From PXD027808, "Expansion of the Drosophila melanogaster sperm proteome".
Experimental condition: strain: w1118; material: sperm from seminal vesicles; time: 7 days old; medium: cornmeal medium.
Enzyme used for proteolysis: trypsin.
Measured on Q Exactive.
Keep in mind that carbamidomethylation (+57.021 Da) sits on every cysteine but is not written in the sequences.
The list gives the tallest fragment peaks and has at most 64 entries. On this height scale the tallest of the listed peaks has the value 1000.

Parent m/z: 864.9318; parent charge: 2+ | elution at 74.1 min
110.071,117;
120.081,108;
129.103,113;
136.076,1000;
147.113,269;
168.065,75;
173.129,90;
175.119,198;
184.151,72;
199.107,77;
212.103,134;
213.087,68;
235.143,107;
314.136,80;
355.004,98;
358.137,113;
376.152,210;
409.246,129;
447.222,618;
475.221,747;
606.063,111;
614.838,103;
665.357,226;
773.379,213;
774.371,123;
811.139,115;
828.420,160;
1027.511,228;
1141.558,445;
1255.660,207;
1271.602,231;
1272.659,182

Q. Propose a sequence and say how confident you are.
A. [Gln->pyro-Glu]-QTYVLNAQYGAQYVK, 99%

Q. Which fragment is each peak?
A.
129.103 → y1-H2O
136.076 → imm. Y
147.113 → y1
213.087 → b2
358.137 → b3-H2O
376.152 → b3
409.246 → y3
447.222 → a4
475.221 → b4
665.357 → y6
773.379 → b7
828.420 → y7
1027.511 → y9
1141.558 → y10

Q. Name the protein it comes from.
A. Apolipophorins (apolpp, Q9V496), residues 1788 to 1802.

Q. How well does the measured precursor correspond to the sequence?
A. Error in ppm: -1.6 (calculated m/z 864.9332).

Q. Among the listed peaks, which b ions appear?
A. b2, b3, b4 and b7.